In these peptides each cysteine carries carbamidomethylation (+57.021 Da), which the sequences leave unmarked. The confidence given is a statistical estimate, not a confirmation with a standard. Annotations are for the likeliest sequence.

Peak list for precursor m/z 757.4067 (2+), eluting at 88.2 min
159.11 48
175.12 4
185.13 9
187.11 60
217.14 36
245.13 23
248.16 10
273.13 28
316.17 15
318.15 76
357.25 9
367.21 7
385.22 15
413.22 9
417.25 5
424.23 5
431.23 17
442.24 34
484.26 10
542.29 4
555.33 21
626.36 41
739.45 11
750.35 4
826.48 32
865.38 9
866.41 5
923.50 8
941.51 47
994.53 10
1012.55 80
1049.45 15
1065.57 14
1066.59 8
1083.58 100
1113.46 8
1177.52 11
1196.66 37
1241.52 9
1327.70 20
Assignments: 248.16 = y2; 385.22 = y3; 442.24 = y4; 555.33 = y5; 626.36 = y6; 739.45 = y7; 826.48 = y8; 941.51 = y9; 1012.55 = y10; 1083.58 = y11; 542.29 = y11(2+); 1196.66 = y12; 1327.70 = y13; 187.11 = b2; 318.15 = b3; 431.23 = b4; 367.21 = y3-H2O; 424.23 = y4-H2O; 923.50 = y9-H2O; 994.53 = y10-H2O; 1065.57 = y11-H2O; 413.22 = b4-H2O; 484.26 = b5-H2O; 159.11 = a2; 185.13 = LA internal; 217.14 = ML-CO internal; 245.13 = ML internal; 316.17 = MLA internal
Candidate peptides: {"SVMLAADSIALGHTK": "99%"}
Modified residues: none | Chemical formula: C65H112N18O21S | Theoretical neutral mass: 1512.7970 Da | Explained intensity: 87% | Observed mass: 1512.799 Da | Residues the ladder does not order: S1-V2, T14-K15
Likely interfering peptide: DGVGATM(+15.99)DSMDLER, charge 2, m/z 756.82; its peaks: 175.12 = y1; 417.25 = y3; 750.35 = y6; 865.38 = y7; 1113.46 = y9; 1241.52 = y11

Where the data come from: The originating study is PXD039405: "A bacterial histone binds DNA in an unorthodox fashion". Recorded for this sample: organism: Bdellovibrio bacteriovorus; material: cells; extract: whole cell extract; method: Q Exactive, HCD, 120 min gradient. enzyme=trypsin. Fragmentation technique: HCD.